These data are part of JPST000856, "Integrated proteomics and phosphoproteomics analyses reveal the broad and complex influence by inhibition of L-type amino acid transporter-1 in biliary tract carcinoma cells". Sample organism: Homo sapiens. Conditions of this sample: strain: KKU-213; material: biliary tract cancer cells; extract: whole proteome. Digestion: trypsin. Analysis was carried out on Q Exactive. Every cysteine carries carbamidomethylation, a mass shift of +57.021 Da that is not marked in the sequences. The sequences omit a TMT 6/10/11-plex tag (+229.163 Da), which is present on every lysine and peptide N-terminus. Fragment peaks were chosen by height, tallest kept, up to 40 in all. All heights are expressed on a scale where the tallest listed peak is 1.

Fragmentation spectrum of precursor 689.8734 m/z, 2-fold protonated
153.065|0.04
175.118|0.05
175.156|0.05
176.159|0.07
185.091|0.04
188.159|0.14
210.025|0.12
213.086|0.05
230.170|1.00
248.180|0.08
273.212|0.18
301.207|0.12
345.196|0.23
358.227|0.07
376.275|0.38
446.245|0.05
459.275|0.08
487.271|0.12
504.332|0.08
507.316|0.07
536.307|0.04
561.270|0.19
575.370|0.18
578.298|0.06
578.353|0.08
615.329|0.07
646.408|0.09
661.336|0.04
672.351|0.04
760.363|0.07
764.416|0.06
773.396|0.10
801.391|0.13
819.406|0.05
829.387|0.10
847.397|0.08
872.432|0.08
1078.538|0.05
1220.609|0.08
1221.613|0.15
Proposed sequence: AGEQGEAMK
P(correct): 99%
Monoisotopic mass: 1377.7328 Da
Intensity explained: 60%
Cleavages seen: 8 of 8
Source protein: Protein PRRC2B (PRRC2B, Q5JSZ5)
Neutral mass: 1377.732 Da
Matched peaks: 230.17 = cleaved tag, 376.28 = y1, 345.20 = y4-H2O^2, 273.21 = a1, 801.39 = b6, 301.21 = b1, 487.27 = b3, 773.40 = a6, 578.35 = y3, 459.28 = a3, 872.43 = b7, 358.23 = b2, 507.32 = y2, 615.33 = b4, 764.42 = y5, 1078.54 = y8, 672.35 = b5